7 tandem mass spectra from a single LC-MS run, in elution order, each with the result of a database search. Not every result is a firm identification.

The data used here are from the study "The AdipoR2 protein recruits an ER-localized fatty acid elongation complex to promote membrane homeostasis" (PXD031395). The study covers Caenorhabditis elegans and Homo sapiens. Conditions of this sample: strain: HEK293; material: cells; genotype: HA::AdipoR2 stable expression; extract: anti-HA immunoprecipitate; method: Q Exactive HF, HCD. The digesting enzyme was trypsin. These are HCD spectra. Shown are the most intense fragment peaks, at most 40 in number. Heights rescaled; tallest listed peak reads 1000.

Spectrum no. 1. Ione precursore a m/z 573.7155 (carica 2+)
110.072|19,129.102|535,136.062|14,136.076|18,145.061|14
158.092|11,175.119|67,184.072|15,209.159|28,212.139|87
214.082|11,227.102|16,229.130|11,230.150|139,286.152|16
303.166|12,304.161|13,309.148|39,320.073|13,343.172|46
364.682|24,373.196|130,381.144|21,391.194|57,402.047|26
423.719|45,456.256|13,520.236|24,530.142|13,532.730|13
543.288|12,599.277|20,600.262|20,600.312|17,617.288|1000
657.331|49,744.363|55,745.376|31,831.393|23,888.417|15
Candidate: C[Trioxidation]C[Methylthio]TKPESER
How sure: fairly confident, 90%
Precursor mass error: +1.1 ppm
Bond coverage: 7 of 8
Peak identities:
110.072|19 ?,129.102|535 ?,136.062|14 ?,136.076|18 ?,145.061|14 ?
158.092|11 y1-NH3,175.119|67 y1,184.072|15 ?,209.159|28 ?,212.139|87 int TK-H2O
214.082|11 ?,227.102|16 int PE,229.130|11 ?,230.150|139 int TK,286.152|16 y2-H2O
303.166|12 ?,304.161|13 y2,309.148|39 y5²⁺,320.073|13 ?,343.172|46 ?
364.682|24 y6-NH3²⁺,373.196|130 y6²⁺,381.144|21 ?,391.194|57 y3,402.047|26 b3
423.719|45 y7²⁺,456.256|13 ?,520.236|24 y4,530.142|13 b4,532.730|13 ?
543.288|12 ?,599.277|20 y5-H2O,600.262|20 y5-NH3,600.312|17 ?,617.288|1000 y5
657.331|49 ?,744.363|55 ?,745.376|31 y6,831.393|23 ?,888.417|15 ?

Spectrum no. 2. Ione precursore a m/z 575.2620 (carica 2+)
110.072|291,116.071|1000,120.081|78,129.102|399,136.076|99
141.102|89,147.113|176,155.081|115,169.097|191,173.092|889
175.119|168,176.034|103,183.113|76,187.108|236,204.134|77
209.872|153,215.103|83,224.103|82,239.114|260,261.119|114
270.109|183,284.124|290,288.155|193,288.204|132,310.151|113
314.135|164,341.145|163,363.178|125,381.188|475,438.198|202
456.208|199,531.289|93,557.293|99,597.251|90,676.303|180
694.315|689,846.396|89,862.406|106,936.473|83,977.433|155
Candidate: HTAAPTDPADGP
How sure: confident, 99%
Precursor mass error: -0.3 ppm
Bond coverage: 7 of 11
Peak identities:
110.072|291 imm. H,116.071|1000 y1,120.081|78 ?,129.102|399 ?,136.076|99 ?
141.102|89 int AP-CO,147.113|176 ?,155.081|115 y2-H2O,169.097|191 int AP,173.092|889 y2
175.119|168 ?,176.034|103 ?,183.113|76 ?,187.108|236 ?,204.134|77 ?
209.872|153 ?,215.103|83 ?,224.103|82 ?,239.114|260 b2,261.119|114 ?
270.109|183 y3-H2O,284.124|290 int DPA,288.155|193 ?,288.204|132 ?,310.151|113 b3
314.135|164 int PTD,341.145|163 y4-H2O,363.178|125 b4-H2O,381.188|475 b4,438.198|202 y5-H2O
456.208|199 y5,531.289|93 ?,557.293|99 ?,597.251|90 int PTDPAD,676.303|180 b7-H2O
694.315|689 b7,846.396|89 ?,862.406|106 b9,936.473|83 ?,977.433|155 b10

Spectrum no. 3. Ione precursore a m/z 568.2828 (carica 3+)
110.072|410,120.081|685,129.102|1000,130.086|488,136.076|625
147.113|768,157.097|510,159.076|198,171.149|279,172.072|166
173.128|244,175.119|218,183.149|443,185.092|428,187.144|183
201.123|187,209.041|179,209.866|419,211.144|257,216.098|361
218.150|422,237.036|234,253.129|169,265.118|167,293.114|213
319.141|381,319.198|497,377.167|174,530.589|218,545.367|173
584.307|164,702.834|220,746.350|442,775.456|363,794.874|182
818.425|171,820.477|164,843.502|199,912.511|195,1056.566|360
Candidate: LPSC[Methylthio]AQGSHTELLTAK at M+1
How sure: confident, 99%
Bond coverage: 10 of 15
Peak identities:
110.072|410 imm. H,120.081|685 ?,129.102|1000 y1-H2O,130.086|488 y1-NH3,136.076|625 ?
147.113|768 y1,157.097|510 int PS-CO,159.076|198 ?,171.149|279 ?,172.072|166 ?
173.128|244 ?,175.119|218 ?,183.149|443 a2,185.092|428 int PS,187.144|183 ?
201.123|187 y2-NH3,209.041|179 int SC[Methylthio]-CO,209.866|419 ?,211.144|257 b2,216.098|361 ?
218.150|422 y2,237.036|234 int SC[Methylthio],253.129|169 ?,265.118|167 ?,293.114|213 ?
319.141|381 ?,319.198|497 y3,377.167|174 ?,530.589|218 ?,545.367|173 y5
584.307|164 y11-NH3²⁺,702.834|220 y13²⁺,746.350|442 y14²⁺,775.456|363 y7,794.874|182 y15²⁺
818.425|171 ?,820.477|164 ?,843.502|199 ?,912.511|195 y8,1056.566|360 y10

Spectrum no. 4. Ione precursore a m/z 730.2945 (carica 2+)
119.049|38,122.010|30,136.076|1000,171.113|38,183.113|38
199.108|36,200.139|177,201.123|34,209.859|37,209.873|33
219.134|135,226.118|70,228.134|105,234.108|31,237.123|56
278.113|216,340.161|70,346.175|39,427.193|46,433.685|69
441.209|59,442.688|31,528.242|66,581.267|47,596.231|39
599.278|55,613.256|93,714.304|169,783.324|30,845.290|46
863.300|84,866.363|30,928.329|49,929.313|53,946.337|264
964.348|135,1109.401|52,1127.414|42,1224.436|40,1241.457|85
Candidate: TPQNSADC[Methylthio]TYNLS
How sure: confident, 98%
Precursor mass error: -0.7 ppm
Bond coverage: 9 of 12
Peak identities:
119.049|38 ?,122.010|30 ?,136.076|1000 imm. Y,171.113|38 a2,183.113|38 ?
199.108|36 b2,200.139|177 int NL-CO,201.123|34 y2-H2O,209.859|37 ?,209.873|33 ?
219.134|135 y2,226.118|70 int PQ,228.134|105 int NL,234.108|31 ?,237.123|56 ?
278.113|216 int YN,340.161|70 int PQN,346.175|39 ?,427.193|46 int PQNS,433.685|69 ?
441.209|59 b4,442.688|31 ?,528.242|66 b5,581.267|47 b6-H2O,596.231|39 ?
599.278|55 b6,613.256|93 int PQNSAD,714.304|169 b7,783.324|30 ?,845.290|46 b8-H2O
863.300|84 b8,866.363|30 ?,928.329|49 ?,929.313|53 ?,946.337|264 b9-H2O
964.348|135 b9,1109.401|52 b10-H2O,1127.414|42 b10,1224.436|40 b11-NH3,1241.457|85 b11

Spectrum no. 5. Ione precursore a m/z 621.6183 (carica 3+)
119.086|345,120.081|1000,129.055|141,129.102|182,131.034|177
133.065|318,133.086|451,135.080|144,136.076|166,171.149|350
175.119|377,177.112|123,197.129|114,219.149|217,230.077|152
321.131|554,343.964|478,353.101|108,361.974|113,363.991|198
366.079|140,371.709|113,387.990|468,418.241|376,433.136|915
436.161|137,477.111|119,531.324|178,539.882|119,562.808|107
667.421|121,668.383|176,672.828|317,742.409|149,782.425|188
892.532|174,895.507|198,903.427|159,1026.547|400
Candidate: NDQSC[Methylthio]EIMLNHLATAR at M+1
How sure: confident, 99%
Bond coverage: 8 of 15
Peak identities:
119.086|345 ?,120.081|1000 ?,129.055|141 ?,129.102|182 ?,131.034|177 ?
133.065|318 ?,133.086|451 ?,135.080|144 ?,136.076|166 ?,171.149|350 ?
175.119|377 y1,177.112|123 ?,197.129|114 ?,219.149|217 ?,230.077|152 b2
321.131|554 ?,343.964|478 ?,353.101|108 ?,361.974|113 ?,363.991|198 ?
366.079|140 ?,371.709|113 ?,387.990|468 ?,418.241|376 y4,433.136|915 ?
436.161|137 ?,477.111|119 ?,531.324|178 y5,539.882|119 ?,562.808|107 ?
667.421|121 ?,668.383|176 y6,672.828|317 ?,742.409|149 ?,782.425|188 y7
892.532|174 ?,895.507|198 y8,903.427|159 ?,1026.547|400 y9

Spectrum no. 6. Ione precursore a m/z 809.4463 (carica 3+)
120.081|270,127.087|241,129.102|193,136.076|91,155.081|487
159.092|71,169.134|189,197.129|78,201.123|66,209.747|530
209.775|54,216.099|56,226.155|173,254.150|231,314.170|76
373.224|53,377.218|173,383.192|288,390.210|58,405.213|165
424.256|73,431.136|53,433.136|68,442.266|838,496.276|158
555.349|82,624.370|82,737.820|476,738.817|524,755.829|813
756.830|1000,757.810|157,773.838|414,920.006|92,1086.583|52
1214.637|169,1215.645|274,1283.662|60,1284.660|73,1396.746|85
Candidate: GPVFSVPVGEIKPQGVYDIPPTK at M+2
How sure: tentative, 60%
Peak identities:
120.081|270 imm. F,127.087|241 a2,129.102|193 y1-H2O,136.076|91 imm. Y,155.081|487 b2
159.092|71 ?,169.134|189 ?,197.129|78 ?,201.123|66 ?,209.747|530 ?
209.775|54 ?,216.099|56 ?,226.155|173 a3,254.150|231 b3,314.170|76 ?
373.224|53 ?,377.218|173 ?,383.192|288 int PVGE,390.210|58 ?,405.213|165 ?
424.256|73 y4-H2O,431.136|53 ?,433.136|68 ?,442.266|838 y4,496.276|158 int PVGEI
555.349|82 y5,624.370|82 int PVGEIK,737.820|476 ?,738.817|524 ?,755.829|813 ?
756.830|1000 ?,757.810|157 ?,773.838|414 ?,920.006|92 ?,1086.583|52 ?
1214.637|169 y11,1215.645|274 y11+i,1283.662|60 ?,1284.660|73 ?,1396.746|85 ?

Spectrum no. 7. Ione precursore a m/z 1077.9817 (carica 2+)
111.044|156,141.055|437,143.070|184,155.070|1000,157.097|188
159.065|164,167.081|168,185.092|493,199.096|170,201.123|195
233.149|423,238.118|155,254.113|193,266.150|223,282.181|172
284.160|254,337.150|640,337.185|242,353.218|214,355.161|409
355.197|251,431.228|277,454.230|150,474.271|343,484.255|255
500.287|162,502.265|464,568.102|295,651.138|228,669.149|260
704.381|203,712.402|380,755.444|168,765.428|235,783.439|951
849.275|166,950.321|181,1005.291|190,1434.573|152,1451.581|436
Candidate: APSVFPLAPC[Methylthio]C[Methylthio]GDTPSSTVTL
How sure: fairly confident, 90%
Precursor mass error: -0.8 ppm
Bond coverage: 6 of 20
Peak identities:
111.044|156 ?,141.055|437 ?,143.070|184 ?,155.070|1000 ?,157.097|188 ?
159.065|164 ?,167.081|168 ?,185.092|493 ?,199.096|170 ?,201.123|195 ?
233.149|423 y2,238.118|155 b3-H2O,254.113|193 ?,266.150|223 int PSV-H2O,282.181|172 int PLA
284.160|254 int PSV,337.150|640 ?,337.185|242 b4-H2O,353.218|214 ?,355.161|409 ?
355.197|251 b4,431.228|277 int PSVF,454.230|150 ?,474.271|343 a5,484.255|255 b5-H2O
500.287|162 ?,502.265|464 b5,568.102|295 int PC[Methylthio]C[Methylthio]GD,651.138|228 ?,669.149|260 int PC[Methylthio]C[Methylthio]GDT
704.381|203 y7,712.402|380 b7,755.444|168 a8,765.428|235 b8-H2O,783.439|951 b8
849.275|166 ?,950.321|181 ?,1005.291|190 ?,1434.573|152 ?,1451.581|436 b14